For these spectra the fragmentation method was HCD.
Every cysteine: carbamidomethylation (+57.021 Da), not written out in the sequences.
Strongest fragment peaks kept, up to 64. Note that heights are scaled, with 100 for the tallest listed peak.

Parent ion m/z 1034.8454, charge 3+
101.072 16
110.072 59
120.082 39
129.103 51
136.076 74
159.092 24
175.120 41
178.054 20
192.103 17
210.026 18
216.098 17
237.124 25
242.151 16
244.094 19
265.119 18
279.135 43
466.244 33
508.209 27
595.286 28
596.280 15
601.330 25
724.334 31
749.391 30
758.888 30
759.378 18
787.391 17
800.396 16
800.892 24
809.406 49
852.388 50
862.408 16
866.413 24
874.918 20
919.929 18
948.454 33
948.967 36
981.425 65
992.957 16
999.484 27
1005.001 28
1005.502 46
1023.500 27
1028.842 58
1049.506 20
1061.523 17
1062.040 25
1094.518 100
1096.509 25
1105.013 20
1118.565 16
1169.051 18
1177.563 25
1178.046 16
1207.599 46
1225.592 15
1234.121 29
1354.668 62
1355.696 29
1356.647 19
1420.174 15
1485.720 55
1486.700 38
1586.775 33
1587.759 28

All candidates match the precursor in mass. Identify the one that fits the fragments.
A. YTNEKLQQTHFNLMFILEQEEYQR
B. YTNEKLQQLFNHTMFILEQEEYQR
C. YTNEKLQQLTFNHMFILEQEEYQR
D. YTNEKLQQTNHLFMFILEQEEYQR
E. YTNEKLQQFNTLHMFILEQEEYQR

Answer: B
Matched b and y ions per candidate: 22 for A, 27 for B, 24 for C, 22 for D and 22 for E.

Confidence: near certain, 99%
Peak identities: y_8 1094.52, imm. Y 136.08, y_7 981.43, y_10 1354.67, imm. H 110.07, parent-H2O^3 1028.84, y_11 1485.72, y_6 852.39, b_13^2 809.41, b_8 1005.50, y_9 1207.60, y_1 175.12, imm. F 120.08, b_15^2 948.45, y_3 466.24, y_12 1586.78, y_5 724.33, b_6 749.39, b_12^2 758.89, y_19^2 1234.12, b_16^2 1005.00, y_4 595.29, b_4 508.21, a_2 237.12, y_18^2 1177.56, b_14-NH3^2 866.41, b_13-NH3^2 800.89, y_17-NH3^2 1105.01, y_16^2 1049.51, b_14^2 874.92, internal NE 244.09, y_18-NH3^2 1169.05, b_2 265.12, b_17^2 1061.52, internal TN 216.10, y_15^2 992.96, y_13^2 862.41, b_9 1118.57, internal LQ 242.15, imm. Q 101.07, b_13-H2O^2 800.40, y_19-NH3^2 1225.59